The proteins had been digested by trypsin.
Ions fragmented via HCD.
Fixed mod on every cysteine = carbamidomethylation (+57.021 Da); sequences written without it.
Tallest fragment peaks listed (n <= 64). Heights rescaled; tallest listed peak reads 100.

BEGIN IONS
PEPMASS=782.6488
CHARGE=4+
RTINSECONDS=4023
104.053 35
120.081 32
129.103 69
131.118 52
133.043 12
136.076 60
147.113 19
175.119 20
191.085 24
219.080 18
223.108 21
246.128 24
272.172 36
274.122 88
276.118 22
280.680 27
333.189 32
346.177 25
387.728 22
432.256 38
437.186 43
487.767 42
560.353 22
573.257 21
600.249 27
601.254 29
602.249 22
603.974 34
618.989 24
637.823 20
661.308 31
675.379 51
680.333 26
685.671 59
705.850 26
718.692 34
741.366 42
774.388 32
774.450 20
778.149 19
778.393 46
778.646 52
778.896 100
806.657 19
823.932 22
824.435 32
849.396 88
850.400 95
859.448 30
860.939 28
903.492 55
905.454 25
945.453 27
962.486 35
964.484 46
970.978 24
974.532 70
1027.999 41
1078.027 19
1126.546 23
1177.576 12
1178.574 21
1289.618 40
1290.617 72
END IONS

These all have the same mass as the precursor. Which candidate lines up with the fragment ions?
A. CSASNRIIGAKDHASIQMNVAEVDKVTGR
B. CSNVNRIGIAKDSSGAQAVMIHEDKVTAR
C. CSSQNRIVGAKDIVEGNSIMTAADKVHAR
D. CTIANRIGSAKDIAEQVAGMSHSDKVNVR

Choice A (CSASNRIIGAKDHASIQMNVAEVDKVTGR). How many b and y ions does each candidate match? 23 for A, 1 for B, 2 for C and 1 for D.

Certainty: confident
Fragment annotation: 175.119 (y1) | 333.189 (y3) | 432.256 (y4) | 560.353 (y5) | 280.680 (y5++) | 675.379 (y6) | 774.450 (y7) | 387.728 (y7++) | 903.492 (y8) | 974.532 (y9) | 487.767 (y9++) | 823.932 (y15++) | 859.448 (y16++) | 618.989 (y17+++) | 705.850 (b13++) | 741.366 (b14++) | 905.454 (b17++) | 603.974 (b17+++) | 970.978 (b18++) | 1027.999 (b19++) | 685.671 (b19+++) | 718.692 (b20+++) | 1177.576 (b22++) | 133.043 (a1) | 778.149 (precursor-H2O++++) | 778.393 (precursor-NH3++++) | 104.053 (imm. M) | 778.646 (precursor-NH3++++ 13C) | 778.896 (precursor-NH3++++ 13C2) | 824.435 (y15++ 13C)